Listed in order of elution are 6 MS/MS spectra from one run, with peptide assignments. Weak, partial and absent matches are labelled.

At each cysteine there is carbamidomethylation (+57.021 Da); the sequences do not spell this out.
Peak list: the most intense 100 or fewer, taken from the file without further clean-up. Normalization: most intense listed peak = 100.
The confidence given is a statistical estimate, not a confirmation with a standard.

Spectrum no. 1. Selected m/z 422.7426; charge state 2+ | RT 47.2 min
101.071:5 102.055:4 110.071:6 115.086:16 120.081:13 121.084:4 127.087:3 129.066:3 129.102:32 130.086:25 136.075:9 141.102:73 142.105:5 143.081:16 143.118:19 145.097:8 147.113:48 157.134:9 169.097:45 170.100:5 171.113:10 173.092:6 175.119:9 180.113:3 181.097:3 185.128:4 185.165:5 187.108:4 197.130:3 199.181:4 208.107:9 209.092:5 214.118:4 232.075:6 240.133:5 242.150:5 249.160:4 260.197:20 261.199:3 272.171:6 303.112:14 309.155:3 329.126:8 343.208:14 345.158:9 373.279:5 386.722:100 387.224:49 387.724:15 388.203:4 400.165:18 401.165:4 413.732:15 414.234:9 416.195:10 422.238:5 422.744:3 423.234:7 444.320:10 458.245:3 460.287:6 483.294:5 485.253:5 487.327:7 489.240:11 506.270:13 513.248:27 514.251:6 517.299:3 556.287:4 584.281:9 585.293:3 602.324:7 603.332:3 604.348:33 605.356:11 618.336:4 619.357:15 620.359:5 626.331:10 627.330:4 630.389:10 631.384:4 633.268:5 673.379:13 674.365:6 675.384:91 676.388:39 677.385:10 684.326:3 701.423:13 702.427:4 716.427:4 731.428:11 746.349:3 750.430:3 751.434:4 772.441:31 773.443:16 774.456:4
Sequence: APACAIIK at M+1 (0.99)
Mods: only the fixed ones
Explained intensity: 67%
Measured neutral mass: 843.471 Da (M+1 peak)
Fragment annotation:
386.722,y7²⁺
675.384,y6
141.102,a2
387.224,y7²⁺ 13C
147.113,y1
169.097,b2
676.388,y6 13C
604.348,y5
129.102,y1-H2O
772.441,y7
513.248,int(PACAI)
130.086,y1-NH3
260.197,y2
400.165,b4
773.443,y7 13C
413.732,p-NH3²⁺
387.724,y7²⁺ 13C2
303.112,int(ACA)
605.356,y5 13C
416.195,int(ACAI)
626.331,int(PACAII)
444.320,y4
414.234,p-NH3²⁺ 13C
345.158,int(CAI)
157.134,int(AI-CO)
584.281,b6
329.126,int(PAC)
514.251,int(PACAI) 13C
232.075,int(AC)
240.133,b3
142.105,a2 13C
373.279,y3
422.238,p²⁺
170.100,b2 13C
627.330,int(PACAII) 13C
556.287,a6
185.128,int(AI)
401.165,b4 13C
261.199,y2 13C
458.245,int(CAII)

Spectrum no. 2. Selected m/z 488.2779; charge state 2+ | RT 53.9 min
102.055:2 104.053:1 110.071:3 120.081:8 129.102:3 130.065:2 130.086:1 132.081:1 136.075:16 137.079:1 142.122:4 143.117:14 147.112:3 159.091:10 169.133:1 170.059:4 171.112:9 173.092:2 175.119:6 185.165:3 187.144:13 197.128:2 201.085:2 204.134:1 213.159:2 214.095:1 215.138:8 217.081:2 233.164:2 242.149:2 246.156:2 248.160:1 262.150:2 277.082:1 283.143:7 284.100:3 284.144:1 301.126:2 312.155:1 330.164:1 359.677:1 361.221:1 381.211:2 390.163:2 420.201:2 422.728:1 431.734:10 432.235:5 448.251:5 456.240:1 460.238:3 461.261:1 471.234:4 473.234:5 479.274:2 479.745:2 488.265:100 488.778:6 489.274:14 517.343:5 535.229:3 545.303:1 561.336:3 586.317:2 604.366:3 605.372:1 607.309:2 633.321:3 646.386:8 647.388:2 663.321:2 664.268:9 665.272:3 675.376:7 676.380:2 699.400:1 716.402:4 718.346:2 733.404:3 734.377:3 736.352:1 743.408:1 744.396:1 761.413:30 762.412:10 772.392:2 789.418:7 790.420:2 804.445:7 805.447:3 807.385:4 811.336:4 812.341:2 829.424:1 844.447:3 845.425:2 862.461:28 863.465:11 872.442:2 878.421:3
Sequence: GLAESVTVAK at M+1 (0.75); alternatively ITSGSKTPGK (0.10); alternatively other (0.15)
Measured neutral mass: 974.541 Da (M+1 peak)
Fragment annotation (first sequence):
143.117,a2
171.112,b2
804.445,y8
805.447,y8 13C
604.366,y6
129.102,y1-H2O
147.112,y1
733.404,y7
242.149,b3
102.055,imm. E
605.372,y6 13C
130.086,y1-NH3

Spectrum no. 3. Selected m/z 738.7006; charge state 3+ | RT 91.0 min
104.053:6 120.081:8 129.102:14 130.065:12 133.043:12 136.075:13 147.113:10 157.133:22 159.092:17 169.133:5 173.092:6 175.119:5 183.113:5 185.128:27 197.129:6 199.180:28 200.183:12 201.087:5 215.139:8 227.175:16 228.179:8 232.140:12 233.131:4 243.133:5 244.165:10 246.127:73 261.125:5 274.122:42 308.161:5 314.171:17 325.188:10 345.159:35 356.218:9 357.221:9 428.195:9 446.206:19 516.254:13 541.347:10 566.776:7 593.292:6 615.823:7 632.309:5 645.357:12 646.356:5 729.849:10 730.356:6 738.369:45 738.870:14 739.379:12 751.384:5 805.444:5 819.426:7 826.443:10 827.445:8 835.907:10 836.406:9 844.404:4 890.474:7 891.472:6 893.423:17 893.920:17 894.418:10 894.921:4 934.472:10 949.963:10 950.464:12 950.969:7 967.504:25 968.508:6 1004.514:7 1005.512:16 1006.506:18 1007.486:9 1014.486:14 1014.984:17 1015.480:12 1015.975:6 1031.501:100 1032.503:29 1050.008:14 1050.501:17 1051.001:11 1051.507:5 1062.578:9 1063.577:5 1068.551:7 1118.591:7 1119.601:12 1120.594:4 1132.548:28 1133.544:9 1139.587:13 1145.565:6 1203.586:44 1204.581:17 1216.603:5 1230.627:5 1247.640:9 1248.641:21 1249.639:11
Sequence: IAEIDGCDYIKESTLEVTR at M+2 (0.99)
Mods: only the fixed ones
Explained intensity: 24%
Measured neutral mass: 2213.080 Da (M+2 peak)
Fragment annotation:
185.128,b2
157.133,a2
893.920,y15²⁺ 13C
1014.984,y17²⁺ 13C
1050.501,y18²⁺ 13C
893.423,y15²⁺
314.171,b3
1050.008,y18²⁺
1014.486,y17²⁺
136.075,imm. Y
950.464,y16²⁺ 13C
1015.480,y17²⁺ 13C2
133.043,imm. C(cam)
1051.001,y18²⁺ 13C2
835.907,y14²⁺
949.963,y16²⁺
894.418,y15²⁺ 13C2
836.406,y14²⁺ 13C
1062.578,y9
357.221,y3-H2O
950.969,y16²⁺ 13C2
1015.975,y17²⁺ 13C3
1063.577,y9 13C
1051.507,y18²⁺ 13C3
805.444,y7
175.119,y1
894.921,y15²⁺ 13C3

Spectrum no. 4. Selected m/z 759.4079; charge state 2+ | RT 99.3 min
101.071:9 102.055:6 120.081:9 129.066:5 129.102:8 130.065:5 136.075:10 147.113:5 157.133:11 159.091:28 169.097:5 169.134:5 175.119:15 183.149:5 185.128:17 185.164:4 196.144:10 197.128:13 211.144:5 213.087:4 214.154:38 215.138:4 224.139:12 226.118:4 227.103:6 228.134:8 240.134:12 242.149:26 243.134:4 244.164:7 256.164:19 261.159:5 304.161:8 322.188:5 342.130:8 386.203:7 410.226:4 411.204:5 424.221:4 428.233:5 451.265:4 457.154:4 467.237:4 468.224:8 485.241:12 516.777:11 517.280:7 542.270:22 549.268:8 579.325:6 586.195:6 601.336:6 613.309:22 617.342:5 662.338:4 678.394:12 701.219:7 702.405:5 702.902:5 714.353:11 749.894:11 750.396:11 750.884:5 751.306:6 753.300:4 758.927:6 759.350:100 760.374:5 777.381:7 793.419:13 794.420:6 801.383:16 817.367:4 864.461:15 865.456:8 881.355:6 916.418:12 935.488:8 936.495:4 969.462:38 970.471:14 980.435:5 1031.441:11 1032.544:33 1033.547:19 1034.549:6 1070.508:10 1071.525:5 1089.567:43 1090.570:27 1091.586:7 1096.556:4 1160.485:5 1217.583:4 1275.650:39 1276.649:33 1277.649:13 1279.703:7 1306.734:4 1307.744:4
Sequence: QIWGPAADVQYLR at M+1 (0.90)
Mods: none
Explained intensity: 46%
Measured neutral mass: 1516.801 Da (M+1 peak)
Fragment annotation:
1089.567,y10
1275.650,y11
214.154,a2
1276.649,y11 13C
1032.544,y9
159.091,imm. W
1090.570,y10 13C
242.149,b2
1033.547,y9 13C
864.461,y7
175.119,y1
1277.649,y11 13C2
793.419,y6
224.139,b2-H2O
678.394,y5
240.134,int(PAA)
750.396,p-NH3²⁺
516.777,y9²⁺
749.894,p-H2O²⁺
136.075,imm. Y
101.071,a1
468.224,b4-NH3
228.134,int(VQ)
935.488,y8
517.280,y9²⁺ 13C
794.420,y6 13C
579.325,y4
1034.549,y9 13C2
411.204,b3-NH3
169.097,int(PA)
428.233,b3
424.221,y7-NH3²⁺
467.237,b4-H2O
936.495,y8 13C
226.118,int(GPA)
451.265,y3

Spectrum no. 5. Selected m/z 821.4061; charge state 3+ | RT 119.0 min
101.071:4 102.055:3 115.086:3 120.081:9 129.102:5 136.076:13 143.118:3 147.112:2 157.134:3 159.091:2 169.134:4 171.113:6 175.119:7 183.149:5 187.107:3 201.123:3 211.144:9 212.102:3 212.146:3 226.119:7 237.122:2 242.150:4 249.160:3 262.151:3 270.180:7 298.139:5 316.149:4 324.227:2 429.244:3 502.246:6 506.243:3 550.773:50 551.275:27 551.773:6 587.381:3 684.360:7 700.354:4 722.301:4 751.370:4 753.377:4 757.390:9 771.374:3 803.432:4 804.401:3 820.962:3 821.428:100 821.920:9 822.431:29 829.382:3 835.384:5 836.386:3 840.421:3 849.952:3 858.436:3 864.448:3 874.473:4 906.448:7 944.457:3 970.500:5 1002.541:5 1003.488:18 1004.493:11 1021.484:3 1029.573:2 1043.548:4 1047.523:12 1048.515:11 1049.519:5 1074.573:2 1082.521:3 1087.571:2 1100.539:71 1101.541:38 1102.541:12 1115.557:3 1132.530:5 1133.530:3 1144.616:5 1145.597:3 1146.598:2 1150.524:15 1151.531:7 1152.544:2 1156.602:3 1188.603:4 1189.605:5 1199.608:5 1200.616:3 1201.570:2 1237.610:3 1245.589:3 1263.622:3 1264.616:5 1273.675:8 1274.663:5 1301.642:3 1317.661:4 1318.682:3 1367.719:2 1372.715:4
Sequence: ESVLN(+0.98)GVASYEIVPPSEAEMALR (0.95)
Mods: deamidation on N5
Error: -3.3 ppm
Explained intensity: 45%
Measured neutral mass: 2461.196 Da
Fragment annotation:
1100.539,y10
550.773,y10²⁺
1101.541,y10 13C
551.275,y10²⁺ 13C
1003.488,y9
1150.524,b11
136.076,imm. Y
1102.541,y10 13C2
1004.493,y9 13C
1151.531,b11 13C
175.119,y1
551.773,y10²⁺ 13C2
502.246,y9²⁺
171.113,int(VA)
1199.608,y11
298.139,b3-H2O
1132.530,b11-H2O
700.354,b7
753.377,b8-H2O
316.149,b3
187.107,int(SV)
102.055,a1
1021.484,b10
1082.521,y10-H2O
143.118,int(VA-CO)
1133.530,b11-H2O 13C
1263.622,b12
1200.616,y11 13C
1245.589,b12-H2O
1152.544,b11 13C2

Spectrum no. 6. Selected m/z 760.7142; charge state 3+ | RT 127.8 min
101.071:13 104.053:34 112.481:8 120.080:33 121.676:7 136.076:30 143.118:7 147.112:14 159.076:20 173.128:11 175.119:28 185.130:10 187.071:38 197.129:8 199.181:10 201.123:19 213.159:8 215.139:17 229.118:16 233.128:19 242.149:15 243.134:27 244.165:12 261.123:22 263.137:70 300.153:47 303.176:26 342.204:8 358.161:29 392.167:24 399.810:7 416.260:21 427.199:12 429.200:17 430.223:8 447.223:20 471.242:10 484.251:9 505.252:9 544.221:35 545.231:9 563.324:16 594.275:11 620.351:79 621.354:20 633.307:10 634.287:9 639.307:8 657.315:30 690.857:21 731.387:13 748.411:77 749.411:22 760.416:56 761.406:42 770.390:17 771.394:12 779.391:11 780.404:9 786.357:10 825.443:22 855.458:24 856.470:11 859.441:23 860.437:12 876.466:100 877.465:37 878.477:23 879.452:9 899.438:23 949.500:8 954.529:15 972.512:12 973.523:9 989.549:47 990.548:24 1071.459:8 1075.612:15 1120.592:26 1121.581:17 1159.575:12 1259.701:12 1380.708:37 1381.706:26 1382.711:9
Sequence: DAIEDIIEPYMIQQGFIQR at M+1 (0.99)
Mods: none
Explained intensity: 70%
Measured neutral mass: 2279.121 Da (M+1 peak)
Fragment annotation:
876.466,y7
620.351,y5
748.411,y6
989.549,y8
300.153,b3
187.071,b2
1380.708,y11
877.465,y7 13C
544.221,b5
104.053,imm. M
120.080,imm. F
657.315,b6
136.076,imm. Y
358.161,int(IED)
175.119,y1
243.134,int(IE)
1381.706,y11 13C
303.176,y2
1120.592,y9
990.548,y8 13C
392.167,int(PYM)
899.438,b8
859.441,y7-NH3
261.123,int(PY)
749.411,y6 13C
416.260,y3
690.857,y11²⁺
159.076,a2
621.354,y5 13C
201.123,int(DI-CO)
233.128,int(PY-CO)
215.139,int(IE-CO)
429.200,b4
770.390,b7
229.118,int(DI)
563.324,y4
242.149,int(IQ)
731.387,y6-NH3
101.071,imm. Q
860.437,y7-NH3 13C
771.394,b7 13C
972.512,y8-NH3
185.130,int(AI)
471.242,int(IEDI)
633.307,int(PYMIQ)
973.523,y8-NH3 13C
1382.711,y11 13C2
342.204,int(DII)
639.307,b6-H2O
430.223,y7-NH3²⁺

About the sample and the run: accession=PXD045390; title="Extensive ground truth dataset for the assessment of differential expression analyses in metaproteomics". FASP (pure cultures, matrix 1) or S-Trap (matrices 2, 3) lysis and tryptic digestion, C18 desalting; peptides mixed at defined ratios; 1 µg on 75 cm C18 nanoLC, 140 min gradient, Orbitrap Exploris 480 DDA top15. Proteolysis: trypsin. Run on Orbitrap Exploris 480, fragmented with HCD.